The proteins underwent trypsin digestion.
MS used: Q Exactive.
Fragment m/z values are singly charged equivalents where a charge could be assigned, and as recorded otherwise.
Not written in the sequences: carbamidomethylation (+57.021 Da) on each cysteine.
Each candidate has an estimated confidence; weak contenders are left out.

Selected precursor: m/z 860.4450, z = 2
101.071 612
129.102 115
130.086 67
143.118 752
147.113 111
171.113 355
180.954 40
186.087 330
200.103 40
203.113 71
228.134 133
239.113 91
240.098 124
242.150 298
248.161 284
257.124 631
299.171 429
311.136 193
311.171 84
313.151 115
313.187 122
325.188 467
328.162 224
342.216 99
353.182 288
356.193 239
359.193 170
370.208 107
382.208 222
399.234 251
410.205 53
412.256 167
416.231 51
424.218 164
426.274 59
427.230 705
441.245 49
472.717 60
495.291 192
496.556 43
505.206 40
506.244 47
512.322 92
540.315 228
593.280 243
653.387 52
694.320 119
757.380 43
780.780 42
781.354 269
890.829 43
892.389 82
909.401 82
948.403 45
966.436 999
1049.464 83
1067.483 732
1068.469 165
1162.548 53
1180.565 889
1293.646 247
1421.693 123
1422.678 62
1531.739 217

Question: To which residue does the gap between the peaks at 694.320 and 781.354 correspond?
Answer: The distance between the peaks is 87.034, which fits the residue mass of serine (S), 87.032.

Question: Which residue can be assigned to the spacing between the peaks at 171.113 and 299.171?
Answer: The gap amounts to 128.058; the matching residue is glutamine (Q) at residue mass 128.059.

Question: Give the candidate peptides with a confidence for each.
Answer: AVQGAILTGQSTSEETK - 0.99

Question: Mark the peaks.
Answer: 101.071 is imm. Q, 129.102 is y1-H2O, 130.086 is y1-NH3, 143.118 is a2, 147.113 is y1, 171.113 is b2, 186.087 is int. QG, 228.134 is int. VQ, 242.150 is int. GAI, 248.161 is y2, 257.124 is int. QGA, 299.171 is b3, 356.193 is b4, 359.193 is y3-H2O, 370.208 is int. QGAI, 399.234 is a5, 410.205 is b5-NH3, 427.230 is b5, 506.244 is y4, 512.322 is a6, 540.315 is b6, 593.280 is y5, 653.387 is b7, 694.320 is y6, 781.354 is y7, 892.389 is y8-NH3, 909.401 is y8, 966.436 is y9, 1049.464 is y10-H2O, 1067.483 is y10, 1162.548 is y11-H2O, 1180.565 is y11, 1293.646 is y12, 1421.693 is y14, 1531.739 is y15-H2O

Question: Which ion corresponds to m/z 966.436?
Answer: The identity of the m/z 966.436 peak is y9: the last 9 residues (GQSTSEETK), charge 1+.